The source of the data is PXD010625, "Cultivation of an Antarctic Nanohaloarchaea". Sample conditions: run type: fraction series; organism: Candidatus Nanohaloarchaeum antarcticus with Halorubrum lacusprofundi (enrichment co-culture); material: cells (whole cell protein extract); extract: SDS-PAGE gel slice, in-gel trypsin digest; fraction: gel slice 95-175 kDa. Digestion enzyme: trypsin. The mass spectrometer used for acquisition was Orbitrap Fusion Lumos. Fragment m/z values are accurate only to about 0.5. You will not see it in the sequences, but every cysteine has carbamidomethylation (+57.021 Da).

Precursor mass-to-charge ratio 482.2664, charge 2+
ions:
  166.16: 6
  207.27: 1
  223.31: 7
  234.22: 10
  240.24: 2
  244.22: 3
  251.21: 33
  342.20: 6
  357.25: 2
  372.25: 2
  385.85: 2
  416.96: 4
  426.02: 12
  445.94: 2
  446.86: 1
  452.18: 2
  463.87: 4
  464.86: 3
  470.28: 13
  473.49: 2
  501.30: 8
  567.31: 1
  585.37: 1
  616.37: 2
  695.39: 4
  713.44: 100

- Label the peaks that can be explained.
  b2-NH3 = 234.22 | y2 = 244.22 | b2 = 251.21 | y3 = 372.25 | y7-H2O++ = 416.96 | y7++ = 426.02 | y4 = 501.30 | y6-H2O = 695.39 | y6 = 713.44

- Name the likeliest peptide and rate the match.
  LHPDEKPK
P(correct): 99%
Close rivals: -